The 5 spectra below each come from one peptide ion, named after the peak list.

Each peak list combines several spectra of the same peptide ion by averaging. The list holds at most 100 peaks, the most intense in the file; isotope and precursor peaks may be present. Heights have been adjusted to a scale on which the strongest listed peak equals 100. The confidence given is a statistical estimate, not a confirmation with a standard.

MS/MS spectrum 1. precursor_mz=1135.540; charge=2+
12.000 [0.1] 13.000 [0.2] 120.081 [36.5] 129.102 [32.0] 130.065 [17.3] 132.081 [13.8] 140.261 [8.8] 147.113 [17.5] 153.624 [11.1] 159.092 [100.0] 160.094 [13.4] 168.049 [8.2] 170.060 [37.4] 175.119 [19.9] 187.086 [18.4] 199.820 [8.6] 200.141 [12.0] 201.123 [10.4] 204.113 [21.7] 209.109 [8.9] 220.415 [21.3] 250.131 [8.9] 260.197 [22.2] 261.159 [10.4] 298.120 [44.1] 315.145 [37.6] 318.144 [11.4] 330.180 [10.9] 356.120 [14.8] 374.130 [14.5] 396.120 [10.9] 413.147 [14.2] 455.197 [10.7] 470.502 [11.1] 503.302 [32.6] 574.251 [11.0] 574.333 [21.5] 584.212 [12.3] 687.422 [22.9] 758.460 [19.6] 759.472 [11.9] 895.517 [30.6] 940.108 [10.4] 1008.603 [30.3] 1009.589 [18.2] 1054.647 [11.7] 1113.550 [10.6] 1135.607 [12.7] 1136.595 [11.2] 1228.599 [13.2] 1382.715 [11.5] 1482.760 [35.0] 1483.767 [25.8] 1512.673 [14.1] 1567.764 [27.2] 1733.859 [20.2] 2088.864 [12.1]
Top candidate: WQDGN[+0.9840]SVTEEDIHALAGWLK (very high, 99%)
Theoretical neutral mass: 2269.0651 Da
Source protein: Aconitate hydratase A (acnA, P25516)
Protein's organism: Escherichia coli
Residues whose order the peaks leave open: W1-Q2, D3-V7, T8-D11, G17-W18
Fragment matches: 129.10: y1-H2O+ | 147.11: y1+ | 159.09: imm W | 160.09: imm W 13C | 201.12: internal VT | 260.20: y2+ | 298.12: b2-NH3+ | 315.15: b2+ | 413.15: b3-NH3+ | 503.30: y4+ | 574.33: y5+ | 584.21: b5-H2O+ | 687.42: y6+ | 758.46: y7+ | 759.47: y7+ 13C | 895.52: y8+ | 1008.60: y9+ | 1009.59: y9+ 13C | 1482.76: y13+ | 1483.77: y13+ 13C

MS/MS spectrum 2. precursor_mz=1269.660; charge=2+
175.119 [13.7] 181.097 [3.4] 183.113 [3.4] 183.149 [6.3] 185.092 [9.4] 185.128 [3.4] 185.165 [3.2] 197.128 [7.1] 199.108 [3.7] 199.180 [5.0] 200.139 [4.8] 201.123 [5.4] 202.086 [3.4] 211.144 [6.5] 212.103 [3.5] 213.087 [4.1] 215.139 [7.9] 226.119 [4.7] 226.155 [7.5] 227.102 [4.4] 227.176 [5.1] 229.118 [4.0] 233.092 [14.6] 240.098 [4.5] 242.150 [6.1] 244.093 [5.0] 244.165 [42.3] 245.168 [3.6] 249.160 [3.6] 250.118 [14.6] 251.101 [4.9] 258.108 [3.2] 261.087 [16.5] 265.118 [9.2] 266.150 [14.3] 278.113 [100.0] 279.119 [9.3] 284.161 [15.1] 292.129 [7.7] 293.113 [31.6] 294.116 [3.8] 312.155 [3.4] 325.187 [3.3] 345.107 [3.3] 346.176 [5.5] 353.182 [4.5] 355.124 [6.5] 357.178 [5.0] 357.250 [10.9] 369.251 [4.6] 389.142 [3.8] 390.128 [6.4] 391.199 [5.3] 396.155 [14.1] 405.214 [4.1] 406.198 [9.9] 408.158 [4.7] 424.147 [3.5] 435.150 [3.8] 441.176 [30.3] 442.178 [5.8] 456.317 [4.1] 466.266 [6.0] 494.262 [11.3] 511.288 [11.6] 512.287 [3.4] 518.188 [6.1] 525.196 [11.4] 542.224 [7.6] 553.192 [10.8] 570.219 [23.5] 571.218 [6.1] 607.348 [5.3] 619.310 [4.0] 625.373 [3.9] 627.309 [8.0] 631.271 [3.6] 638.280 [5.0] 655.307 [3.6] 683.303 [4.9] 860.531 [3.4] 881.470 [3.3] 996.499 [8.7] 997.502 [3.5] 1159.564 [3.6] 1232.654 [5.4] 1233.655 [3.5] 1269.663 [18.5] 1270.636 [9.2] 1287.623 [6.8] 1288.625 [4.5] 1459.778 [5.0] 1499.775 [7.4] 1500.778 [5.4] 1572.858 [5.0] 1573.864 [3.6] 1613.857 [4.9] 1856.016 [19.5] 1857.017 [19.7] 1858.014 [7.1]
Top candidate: YNYEIPSVLNIEQDYQLVIPK (very high, 99%)
Theoretical neutral mass: 2537.3054 Da
Residues whose order the peaks leave open: Y1-N2, P6-V8, N10-I11, E12-D14, Y15-L17, P20-K21
Fragment matches: 226.16: y2-H2O+ | 244.17: y2+ | 245.17: y2+ 13C | 250.12: a2+ | 261.09: b2-NH3+ | 266.15: internal PSV-H2O | 278.11: b2+ | 279.12: b2+ 13C | 284.16: internal PSV | 357.18: internal NIE | 357.25: y3+ | 405.21: internal YQL | 406.20: internal YEI | 424.15: b3-NH3+ | 441.18: b3+ | 442.18: b3+ 13C | 456.32: y4+ | 511.29: internal PSVLN | 512.29: internal PSVLN 13C | 542.22: a4+ | 553.19: b4-NH3+ | 570.22: b4+ | 571.22: b4+ 13C | 655.31: a5+ | 683.30: b5+ | 860.53: y7+ | 1232.65: y10+ | 1233.66: y10+ 13C | 1269.66: precursor++ | 1459.78: y12+ | 1572.86: y13+ | 1573.86: y13+ 13C | 1856.02: y16+ | 1857.02: y16+ 13C | 1858.01: y16+ 13C2

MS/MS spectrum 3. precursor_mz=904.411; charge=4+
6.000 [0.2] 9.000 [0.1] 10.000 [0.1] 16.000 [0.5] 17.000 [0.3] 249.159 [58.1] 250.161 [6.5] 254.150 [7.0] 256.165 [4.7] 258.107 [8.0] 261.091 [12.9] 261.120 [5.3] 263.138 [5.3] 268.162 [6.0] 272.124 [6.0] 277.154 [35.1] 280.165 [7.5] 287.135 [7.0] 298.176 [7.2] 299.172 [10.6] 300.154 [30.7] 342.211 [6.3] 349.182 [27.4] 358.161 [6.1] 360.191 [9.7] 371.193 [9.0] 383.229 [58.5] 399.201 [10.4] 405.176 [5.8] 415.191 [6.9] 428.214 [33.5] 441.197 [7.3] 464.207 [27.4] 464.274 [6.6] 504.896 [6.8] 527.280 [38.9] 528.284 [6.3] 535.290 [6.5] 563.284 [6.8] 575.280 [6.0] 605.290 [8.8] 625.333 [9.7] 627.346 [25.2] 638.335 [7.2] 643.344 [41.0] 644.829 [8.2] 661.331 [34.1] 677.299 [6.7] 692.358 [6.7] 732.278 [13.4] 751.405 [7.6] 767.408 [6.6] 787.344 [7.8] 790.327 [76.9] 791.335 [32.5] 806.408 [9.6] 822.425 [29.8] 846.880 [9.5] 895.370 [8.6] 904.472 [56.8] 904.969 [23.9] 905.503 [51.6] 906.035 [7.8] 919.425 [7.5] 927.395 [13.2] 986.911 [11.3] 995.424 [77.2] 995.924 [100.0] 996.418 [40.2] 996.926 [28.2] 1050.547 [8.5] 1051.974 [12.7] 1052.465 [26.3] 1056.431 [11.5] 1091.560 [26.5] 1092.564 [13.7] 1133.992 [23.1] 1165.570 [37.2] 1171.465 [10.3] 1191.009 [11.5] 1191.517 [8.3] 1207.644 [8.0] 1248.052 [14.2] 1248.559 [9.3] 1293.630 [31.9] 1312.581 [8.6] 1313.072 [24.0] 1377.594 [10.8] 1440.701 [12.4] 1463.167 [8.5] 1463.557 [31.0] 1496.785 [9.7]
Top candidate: YLSQAGAGLMELDYLPSDKVYEDEHPNDDSSR (high, 90%)
Theoretical neutral mass: 3613.6155 Da
Source protein: LPS-assembly protein LptD (lptD, P31554)
Protein's organism: Escherichia coli
Residues whose order the peaks leave open: Y1-L2, S3-A5, G6-L9, M10-L12, D13-Y14, P16-V20, Y21-E22, P26-D28, S30-R32
Fragment matches: 249.16: a2+ | 250.16: a2+ 13C | 277.15: b2+ | 280.17: internal LPS-H2O | 287.14: internal SQA | 298.18: internal LPS | 299.17: internal GAGL | 349.18: y3+ | 358.16: internal ELD | 428.21: internal PSDK | 464.21: y4+ | 527.28: internal PSDKV | 528.28: internal PSDKV 13C | 535.29: a5+ | 563.28: b5+ | 732.28: y12++ | 790.33: y7+ | 791.34: y7+ 13C | 927.40: y8+ | 986.91: y17-NH3++ | 995.42: y17++ | 995.92: y17++ 13C | 996.42: y17++ 13C2 | 996.93: y17++ 13C3 | 1051.97: y18++ | 1052.47: y18++ 13C | 1056.43: y9+ | 1171.47: y10+ | 1191.01: y20++ | 1191.52: y20++ 13C | 1377.59: y23++ | 1463.56: y12+

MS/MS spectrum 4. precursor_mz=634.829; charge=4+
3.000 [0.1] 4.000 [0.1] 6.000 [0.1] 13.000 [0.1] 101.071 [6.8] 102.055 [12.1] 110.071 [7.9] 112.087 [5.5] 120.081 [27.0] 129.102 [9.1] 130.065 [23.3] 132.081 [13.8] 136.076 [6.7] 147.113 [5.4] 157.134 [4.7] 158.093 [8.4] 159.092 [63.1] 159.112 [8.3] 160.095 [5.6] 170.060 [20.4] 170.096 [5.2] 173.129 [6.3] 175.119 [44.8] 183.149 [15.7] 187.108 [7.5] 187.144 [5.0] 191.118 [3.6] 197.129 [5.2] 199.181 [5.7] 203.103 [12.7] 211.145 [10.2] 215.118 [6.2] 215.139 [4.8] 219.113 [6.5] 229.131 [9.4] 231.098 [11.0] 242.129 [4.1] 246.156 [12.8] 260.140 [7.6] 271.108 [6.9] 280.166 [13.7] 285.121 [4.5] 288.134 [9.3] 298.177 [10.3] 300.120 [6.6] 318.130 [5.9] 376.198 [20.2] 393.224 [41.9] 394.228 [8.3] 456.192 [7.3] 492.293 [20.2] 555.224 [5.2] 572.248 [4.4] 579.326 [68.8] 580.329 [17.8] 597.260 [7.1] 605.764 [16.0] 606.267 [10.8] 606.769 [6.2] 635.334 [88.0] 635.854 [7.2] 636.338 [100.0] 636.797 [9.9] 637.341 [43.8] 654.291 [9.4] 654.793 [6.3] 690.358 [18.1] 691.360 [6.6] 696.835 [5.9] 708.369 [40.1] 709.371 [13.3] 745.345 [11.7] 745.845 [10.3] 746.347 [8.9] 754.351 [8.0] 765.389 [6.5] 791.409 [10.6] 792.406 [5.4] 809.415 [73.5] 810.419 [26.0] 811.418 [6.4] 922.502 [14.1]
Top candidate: WTSQSSLDLGEPLSLITESVFAR (high, 90%)
Theoretical neutral mass: 2535.2857 Da
Residues whose order the peaks leave open: W1-T2, S3-L15
Fragment matches: 101.07: imm Q | 102.06: imm E | 112.09: imm R-NH3 | 120.08: imm F | 158.09: y1-NH3+ | 159.09: imm W | 159.11: internal SV-CO | 160.10: imm W 13C | 175.12: y1+ | 183.15: internal PL-CO | 187.11: internal SV | 187.14: internal IT-CO | 191.12: internal FA-CO | 197.13: internal IT-H2O | 203.10: internal TE-CO | 211.15: internal PL | 215.14: internal IT | 219.11: internal FA | 229.13: y2-NH3+ | 231.10: internal TE | 246.16: y2+ | 260.14: a2+ | 280.17: internal PLS-H2O | 288.13: b2+ | 298.18: internal PLS | 300.12: internal TES-H2O | 318.13: internal TES | 376.20: y3-NH3+ | 393.22: y3+ | 394.23: y3+ 13C | 492.29: y4+ | 572.25: b5-H2O+ | 579.33: y5+ | 580.33: y5+ 13C | 690.36: y6-H2O+ | 691.36: y6-H2O+ 13C | 708.37: y6+ | 709.37: y6+ 13C | 791.41: y7-H2O+ | 792.41: y7-H2O+ 13C | 809.42: y7+ | 810.42: y7+ 13C | 811.42: y7+ 13C2 | 922.50: y8+

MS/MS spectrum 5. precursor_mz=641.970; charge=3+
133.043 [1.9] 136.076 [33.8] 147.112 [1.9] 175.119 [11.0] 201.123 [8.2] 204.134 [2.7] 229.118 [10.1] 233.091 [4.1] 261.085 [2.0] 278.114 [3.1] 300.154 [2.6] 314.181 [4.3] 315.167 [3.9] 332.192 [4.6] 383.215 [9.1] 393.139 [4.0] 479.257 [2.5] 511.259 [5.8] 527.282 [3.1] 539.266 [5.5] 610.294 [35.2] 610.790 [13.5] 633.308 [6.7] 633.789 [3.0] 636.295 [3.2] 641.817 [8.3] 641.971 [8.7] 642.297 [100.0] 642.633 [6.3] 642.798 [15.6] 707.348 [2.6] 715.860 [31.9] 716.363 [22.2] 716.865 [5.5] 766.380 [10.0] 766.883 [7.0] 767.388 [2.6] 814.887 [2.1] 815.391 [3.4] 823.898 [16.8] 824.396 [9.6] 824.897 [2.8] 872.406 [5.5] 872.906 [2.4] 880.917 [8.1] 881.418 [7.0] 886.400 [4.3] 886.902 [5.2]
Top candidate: YNDTPEKASRTYDAHR (high, 90%)
Theoretical neutral mass: 1922.8871 Da
Source protein: 3-oxoacyl-[acyl-carrier-protein] synthase 1 (fabB, P0A953)
Protein's organism: Escherichia coli
Residues whose order the peaks leave open: P5-D13, A14-H15
Fragment matches: 136.08: imm Y | 175.12: y1+ | 261.09: b2-NH3+ | 278.11: b2+ | 383.22: y3+ | 393.14: b3+ | 511.26: y13+++ | 636.30: precursor-NH3+++ | 641.97: precursor+++ | 707.35: y12-NH3++ | 715.86: y12++ | 716.36: y12++ 13C | 716.87: y12++ 13C2 | 766.38: y13++ | 766.88: y13++ 13C | 767.39: y13++ 13C2 | 814.89: y14-H2O++ | 815.39: y14-H2O++ 13C | 823.90: y14++ | 824.40: y14++ 13C | 824.90: y14++ 13C2 | 872.41: y15-NH3++ | 872.91: y15-NH3++ 13C | 880.92: y15++ | 881.42: y15++ 13C

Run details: In terms of species, the sample is from Escherichia coli. MS2 fragmentation method: HCD.